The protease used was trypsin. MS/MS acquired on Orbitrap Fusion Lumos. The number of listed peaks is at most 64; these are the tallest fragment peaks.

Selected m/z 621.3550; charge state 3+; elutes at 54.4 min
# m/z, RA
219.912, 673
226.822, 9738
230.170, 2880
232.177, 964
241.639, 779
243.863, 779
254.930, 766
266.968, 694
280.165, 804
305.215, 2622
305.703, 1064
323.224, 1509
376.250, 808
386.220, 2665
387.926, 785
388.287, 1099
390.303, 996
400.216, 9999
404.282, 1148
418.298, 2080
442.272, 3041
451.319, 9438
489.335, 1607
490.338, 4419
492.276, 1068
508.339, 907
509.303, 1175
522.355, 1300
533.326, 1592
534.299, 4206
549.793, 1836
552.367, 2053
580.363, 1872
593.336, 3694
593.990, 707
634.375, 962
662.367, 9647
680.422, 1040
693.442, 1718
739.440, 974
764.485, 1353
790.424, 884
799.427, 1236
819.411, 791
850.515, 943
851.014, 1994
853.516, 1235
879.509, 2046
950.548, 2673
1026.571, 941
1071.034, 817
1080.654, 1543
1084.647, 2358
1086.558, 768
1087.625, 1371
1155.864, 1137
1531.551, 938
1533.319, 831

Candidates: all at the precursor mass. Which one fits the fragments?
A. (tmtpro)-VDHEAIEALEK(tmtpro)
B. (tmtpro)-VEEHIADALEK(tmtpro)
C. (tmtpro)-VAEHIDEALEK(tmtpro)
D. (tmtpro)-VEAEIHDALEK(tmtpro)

Candidate B. The counts of b and y ions that match are 6 for A, 13 for B, 6 for C and 9 for D.

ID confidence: 0.99
Fragment annotation: 305.215 (intact tag); 400.216 (b4 2+); 404.282 (b1); 451.319 (y1); 492.276 (b6 2+); 533.326 (b2); 549.793 (b7 2+); 580.363 (y2); 634.375 (a3); 662.367 (b3); 693.442 (y3); 764.485 (y4); 799.427 (b4); 879.509 (y5); 950.548 (y6)